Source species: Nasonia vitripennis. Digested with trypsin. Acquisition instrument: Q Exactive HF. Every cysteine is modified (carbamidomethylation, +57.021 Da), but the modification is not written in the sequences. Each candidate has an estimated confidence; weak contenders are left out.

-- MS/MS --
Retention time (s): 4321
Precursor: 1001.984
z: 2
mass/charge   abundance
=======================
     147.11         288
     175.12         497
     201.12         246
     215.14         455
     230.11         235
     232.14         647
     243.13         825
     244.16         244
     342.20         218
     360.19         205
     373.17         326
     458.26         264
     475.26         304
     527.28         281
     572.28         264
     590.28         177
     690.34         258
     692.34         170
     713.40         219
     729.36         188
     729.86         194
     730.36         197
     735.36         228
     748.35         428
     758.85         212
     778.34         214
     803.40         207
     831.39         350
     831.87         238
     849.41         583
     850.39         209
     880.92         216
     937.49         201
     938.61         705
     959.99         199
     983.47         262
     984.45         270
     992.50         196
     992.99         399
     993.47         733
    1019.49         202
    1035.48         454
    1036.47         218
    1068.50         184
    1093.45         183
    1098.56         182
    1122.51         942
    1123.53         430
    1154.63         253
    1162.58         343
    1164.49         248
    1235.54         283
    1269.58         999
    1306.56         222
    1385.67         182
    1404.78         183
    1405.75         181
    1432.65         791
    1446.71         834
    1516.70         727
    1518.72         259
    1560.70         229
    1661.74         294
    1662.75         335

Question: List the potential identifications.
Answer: ELVTQYFSWTGTDKDGR
Match confidence: 99%
Runners-up: n/a

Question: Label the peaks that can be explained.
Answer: 175.12 y1; 232.14 y2; 475.26 y4; 590.28 y5; 748.35 y7; 849.41 y8; 1035.48 y9; 1122.51 y10; 1269.58 y11; 1432.65 y12; 1560.70 y13; 1661.74 y14; 831.39 y14++; 880.92 y15++; 243.13 b2; 342.20 b3; 572.28 y5-H2O; 730.36 y7-H2O; 215.14 a2; 992.99 precursor-H2O++; 993.47 precursor-NH3++; 201.12 int. VT; 230.11 int. TQ; 1662.75 y14 M+1

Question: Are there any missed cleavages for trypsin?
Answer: The missed-cleavage count is 1, with no cut after K14.